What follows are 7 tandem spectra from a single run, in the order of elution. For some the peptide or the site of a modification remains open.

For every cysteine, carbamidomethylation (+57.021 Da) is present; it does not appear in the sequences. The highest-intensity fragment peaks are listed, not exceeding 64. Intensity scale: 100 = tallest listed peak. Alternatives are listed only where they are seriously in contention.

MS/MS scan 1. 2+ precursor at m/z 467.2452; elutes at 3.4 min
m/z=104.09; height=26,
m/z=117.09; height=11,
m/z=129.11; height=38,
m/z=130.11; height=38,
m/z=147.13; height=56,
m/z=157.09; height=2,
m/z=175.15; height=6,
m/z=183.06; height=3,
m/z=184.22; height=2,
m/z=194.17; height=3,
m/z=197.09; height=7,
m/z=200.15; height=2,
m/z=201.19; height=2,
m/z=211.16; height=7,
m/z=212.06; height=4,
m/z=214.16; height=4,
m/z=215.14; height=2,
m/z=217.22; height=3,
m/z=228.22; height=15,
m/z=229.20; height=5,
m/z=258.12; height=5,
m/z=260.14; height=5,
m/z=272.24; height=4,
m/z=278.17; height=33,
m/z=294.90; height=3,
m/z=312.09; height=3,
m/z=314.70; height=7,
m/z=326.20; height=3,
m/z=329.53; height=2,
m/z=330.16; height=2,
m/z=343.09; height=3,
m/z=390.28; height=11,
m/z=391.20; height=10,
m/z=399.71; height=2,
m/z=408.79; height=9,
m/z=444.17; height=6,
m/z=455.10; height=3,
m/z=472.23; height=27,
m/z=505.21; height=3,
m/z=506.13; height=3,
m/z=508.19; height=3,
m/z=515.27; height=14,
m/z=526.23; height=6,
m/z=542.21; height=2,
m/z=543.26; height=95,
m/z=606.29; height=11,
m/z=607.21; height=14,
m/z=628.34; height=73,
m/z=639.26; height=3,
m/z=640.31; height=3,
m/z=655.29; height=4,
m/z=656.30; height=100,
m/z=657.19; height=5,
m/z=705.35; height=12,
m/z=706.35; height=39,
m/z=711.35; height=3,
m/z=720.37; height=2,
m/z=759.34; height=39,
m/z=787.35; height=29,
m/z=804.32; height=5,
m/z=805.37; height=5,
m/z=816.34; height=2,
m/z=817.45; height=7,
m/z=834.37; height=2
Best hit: none found
Measured neutral mass: 932.476 Da

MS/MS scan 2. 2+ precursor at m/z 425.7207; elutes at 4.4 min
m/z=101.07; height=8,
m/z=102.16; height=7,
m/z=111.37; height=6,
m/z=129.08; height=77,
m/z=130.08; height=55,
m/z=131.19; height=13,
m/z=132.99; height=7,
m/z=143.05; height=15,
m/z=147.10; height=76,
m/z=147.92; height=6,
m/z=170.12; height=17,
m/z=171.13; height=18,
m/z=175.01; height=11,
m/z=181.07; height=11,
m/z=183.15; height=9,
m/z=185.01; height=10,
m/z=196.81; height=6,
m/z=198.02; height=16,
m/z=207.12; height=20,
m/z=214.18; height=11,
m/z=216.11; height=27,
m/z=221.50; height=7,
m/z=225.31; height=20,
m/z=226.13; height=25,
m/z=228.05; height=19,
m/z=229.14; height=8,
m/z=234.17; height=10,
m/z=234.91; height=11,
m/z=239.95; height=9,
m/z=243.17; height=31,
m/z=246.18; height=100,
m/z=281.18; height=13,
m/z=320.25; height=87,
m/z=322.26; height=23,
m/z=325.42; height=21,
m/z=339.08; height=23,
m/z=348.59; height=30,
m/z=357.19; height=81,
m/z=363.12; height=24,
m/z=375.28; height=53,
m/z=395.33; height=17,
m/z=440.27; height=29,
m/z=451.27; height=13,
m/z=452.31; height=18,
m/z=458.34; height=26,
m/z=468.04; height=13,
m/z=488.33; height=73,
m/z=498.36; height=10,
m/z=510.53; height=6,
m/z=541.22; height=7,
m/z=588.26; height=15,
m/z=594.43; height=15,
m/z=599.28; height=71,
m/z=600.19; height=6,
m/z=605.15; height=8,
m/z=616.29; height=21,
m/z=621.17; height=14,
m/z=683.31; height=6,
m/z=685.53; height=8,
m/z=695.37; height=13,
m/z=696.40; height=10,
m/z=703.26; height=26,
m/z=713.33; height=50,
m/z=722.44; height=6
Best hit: M(+15.99)SQLEVK, probability 95%
Calculated monoisotopic mass: 849.4266 Da | Precursor mass error: +0.3 ppm | Bonds covered: 6 of 6 | Measured neutral mass: 849.427 Da
Fragment ions: {"y1-H2O": 129.08, "y1": 147.10, "a2": 207.12, "y2": 246.18, "y3-H2O": 357.19, "b3": 363.12, "y3": 375.28, "y4": 488.33, "b5-NH3": 588.26, "b5": 605.15, "y5": 616.29, "y6": 703.26}

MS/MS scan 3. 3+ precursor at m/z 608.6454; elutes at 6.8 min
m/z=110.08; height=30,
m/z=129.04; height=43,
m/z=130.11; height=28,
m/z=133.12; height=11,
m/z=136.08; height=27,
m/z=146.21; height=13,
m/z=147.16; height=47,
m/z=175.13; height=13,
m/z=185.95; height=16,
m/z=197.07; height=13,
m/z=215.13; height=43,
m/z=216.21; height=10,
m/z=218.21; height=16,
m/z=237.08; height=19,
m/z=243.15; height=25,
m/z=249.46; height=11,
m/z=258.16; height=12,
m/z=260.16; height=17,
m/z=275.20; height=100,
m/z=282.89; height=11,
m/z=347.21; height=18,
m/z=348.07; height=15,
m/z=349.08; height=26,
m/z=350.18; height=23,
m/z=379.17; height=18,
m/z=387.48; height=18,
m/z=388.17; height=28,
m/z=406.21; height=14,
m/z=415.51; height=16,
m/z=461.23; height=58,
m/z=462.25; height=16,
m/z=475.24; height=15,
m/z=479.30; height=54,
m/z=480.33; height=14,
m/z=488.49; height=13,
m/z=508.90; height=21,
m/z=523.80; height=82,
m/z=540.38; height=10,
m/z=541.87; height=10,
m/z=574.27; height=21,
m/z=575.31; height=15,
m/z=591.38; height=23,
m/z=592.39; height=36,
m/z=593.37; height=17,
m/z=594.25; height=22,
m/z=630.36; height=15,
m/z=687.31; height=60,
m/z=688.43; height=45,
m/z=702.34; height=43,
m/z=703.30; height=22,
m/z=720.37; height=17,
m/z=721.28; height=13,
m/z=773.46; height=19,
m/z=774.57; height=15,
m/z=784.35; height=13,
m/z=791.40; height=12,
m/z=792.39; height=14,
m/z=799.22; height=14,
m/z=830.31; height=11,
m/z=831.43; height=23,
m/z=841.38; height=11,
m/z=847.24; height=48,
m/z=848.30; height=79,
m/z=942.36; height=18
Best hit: none found
Measured neutral mass: 1822.914 Da

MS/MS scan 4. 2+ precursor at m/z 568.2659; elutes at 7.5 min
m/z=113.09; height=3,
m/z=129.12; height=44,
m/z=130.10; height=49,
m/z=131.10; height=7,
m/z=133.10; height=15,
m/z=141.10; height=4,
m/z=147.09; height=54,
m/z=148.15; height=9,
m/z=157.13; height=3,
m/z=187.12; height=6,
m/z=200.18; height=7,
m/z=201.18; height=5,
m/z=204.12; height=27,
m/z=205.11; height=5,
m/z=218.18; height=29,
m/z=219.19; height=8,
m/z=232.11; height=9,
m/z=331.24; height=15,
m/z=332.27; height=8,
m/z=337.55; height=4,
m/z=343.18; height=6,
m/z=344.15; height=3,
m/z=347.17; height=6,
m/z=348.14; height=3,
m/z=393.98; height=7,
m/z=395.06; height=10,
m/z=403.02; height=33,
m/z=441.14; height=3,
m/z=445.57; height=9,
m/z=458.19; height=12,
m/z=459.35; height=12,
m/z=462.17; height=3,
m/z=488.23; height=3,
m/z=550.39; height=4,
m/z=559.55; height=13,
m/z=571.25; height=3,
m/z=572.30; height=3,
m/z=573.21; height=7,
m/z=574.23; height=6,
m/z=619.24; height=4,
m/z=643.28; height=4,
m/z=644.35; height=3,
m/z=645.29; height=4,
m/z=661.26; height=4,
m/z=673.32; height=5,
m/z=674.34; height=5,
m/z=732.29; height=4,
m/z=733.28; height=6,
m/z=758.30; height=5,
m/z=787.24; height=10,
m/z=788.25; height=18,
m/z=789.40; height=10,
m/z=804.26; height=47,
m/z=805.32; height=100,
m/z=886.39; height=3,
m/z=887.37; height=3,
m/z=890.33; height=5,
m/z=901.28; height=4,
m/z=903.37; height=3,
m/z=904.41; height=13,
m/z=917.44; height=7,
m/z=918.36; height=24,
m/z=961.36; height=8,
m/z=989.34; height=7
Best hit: EGSREETEAK, probability 75%
Measured neutral mass: 1134.517 Da
Fragment ions: {"y1-H2O": 129.12, "y1-NH3": 130.10, "y1": 147.09, "b2": 187.12, "y2-H2O": 200.18, "y2": 218.18, "y3": 347.17, "p-H2O 2+": 559.55, "b7": 789.40, "b8-NH3": 901.28, "b8": 918.36}

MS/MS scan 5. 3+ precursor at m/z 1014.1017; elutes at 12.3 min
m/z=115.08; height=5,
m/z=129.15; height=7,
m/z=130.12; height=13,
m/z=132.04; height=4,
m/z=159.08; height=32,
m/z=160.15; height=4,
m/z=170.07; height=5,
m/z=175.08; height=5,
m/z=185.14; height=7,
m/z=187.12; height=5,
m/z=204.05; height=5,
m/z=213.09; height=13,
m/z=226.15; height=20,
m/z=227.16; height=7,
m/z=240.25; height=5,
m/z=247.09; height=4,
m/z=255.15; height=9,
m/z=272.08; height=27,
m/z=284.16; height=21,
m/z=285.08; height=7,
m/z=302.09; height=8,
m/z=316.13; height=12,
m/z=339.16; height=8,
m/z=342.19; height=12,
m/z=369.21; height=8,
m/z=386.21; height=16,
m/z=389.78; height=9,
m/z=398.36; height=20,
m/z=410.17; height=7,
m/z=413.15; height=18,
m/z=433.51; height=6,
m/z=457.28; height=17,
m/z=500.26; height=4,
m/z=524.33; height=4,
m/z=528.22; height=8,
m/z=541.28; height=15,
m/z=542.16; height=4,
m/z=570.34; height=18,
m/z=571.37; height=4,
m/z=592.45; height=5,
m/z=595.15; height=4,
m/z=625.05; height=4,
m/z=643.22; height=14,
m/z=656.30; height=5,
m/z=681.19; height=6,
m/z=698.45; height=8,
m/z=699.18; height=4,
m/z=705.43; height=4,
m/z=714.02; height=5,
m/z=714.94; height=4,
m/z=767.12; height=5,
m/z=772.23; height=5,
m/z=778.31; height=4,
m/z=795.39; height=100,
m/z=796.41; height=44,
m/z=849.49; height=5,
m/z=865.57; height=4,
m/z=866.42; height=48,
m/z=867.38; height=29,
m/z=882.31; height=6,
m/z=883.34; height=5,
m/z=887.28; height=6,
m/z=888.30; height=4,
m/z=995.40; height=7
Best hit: unknown
Measured neutral mass: 3039.283 Da

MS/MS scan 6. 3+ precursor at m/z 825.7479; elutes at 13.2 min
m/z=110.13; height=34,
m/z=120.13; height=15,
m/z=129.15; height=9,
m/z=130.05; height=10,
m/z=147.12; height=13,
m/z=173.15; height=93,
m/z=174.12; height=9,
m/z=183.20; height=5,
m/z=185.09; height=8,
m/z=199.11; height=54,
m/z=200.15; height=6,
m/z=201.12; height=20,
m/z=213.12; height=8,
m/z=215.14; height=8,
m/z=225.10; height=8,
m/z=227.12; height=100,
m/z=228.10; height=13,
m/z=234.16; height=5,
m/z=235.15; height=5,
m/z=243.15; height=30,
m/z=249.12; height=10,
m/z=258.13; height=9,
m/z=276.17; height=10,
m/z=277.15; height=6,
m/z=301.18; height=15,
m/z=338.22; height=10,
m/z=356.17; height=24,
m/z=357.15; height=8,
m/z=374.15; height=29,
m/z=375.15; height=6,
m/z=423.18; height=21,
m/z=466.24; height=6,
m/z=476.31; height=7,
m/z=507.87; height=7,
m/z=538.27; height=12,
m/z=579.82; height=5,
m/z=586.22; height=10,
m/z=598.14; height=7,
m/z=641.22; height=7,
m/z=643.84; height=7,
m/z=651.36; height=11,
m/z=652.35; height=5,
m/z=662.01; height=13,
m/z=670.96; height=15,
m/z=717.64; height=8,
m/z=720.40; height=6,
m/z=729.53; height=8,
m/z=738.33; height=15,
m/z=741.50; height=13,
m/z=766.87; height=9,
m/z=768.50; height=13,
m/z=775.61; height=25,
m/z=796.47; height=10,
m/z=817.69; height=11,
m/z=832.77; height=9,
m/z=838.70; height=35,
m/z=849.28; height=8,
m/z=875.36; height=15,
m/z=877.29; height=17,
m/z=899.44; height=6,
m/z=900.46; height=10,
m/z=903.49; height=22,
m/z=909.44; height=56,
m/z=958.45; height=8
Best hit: not identified
Measured neutral mass: 2474.222 Da

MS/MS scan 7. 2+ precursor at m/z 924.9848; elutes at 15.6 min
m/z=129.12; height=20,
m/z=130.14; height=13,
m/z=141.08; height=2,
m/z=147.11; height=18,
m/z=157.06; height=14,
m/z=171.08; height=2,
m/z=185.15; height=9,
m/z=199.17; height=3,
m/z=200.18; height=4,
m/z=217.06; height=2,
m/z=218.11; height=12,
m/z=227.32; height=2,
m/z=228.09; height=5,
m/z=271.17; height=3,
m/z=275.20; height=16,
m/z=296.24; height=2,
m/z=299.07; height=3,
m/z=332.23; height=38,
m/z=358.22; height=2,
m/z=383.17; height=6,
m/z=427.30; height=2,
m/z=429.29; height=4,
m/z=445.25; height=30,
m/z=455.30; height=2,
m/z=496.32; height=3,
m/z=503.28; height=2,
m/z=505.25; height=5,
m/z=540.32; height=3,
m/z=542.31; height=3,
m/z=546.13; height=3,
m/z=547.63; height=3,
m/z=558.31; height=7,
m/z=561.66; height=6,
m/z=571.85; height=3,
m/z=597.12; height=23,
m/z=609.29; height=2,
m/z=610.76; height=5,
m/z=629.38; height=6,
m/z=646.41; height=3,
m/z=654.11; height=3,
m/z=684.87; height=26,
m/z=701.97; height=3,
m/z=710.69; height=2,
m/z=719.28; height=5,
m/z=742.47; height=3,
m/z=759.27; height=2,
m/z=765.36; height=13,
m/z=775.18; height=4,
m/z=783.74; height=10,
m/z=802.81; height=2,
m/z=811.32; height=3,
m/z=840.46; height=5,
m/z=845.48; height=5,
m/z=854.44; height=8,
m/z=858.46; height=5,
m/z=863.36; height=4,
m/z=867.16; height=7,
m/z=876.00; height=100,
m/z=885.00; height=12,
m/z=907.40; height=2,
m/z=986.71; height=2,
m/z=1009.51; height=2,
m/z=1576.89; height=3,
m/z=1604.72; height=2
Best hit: unidentified
Measured neutral mass: 1847.955 Da

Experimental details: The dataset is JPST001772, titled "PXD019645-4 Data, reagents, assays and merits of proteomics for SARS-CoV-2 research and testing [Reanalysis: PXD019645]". Digestion enzyme: trypsin. The instrument used was Orbitrap Fusion Lumos. Fragment masses are of low resolution, good to about 0.5 m/z.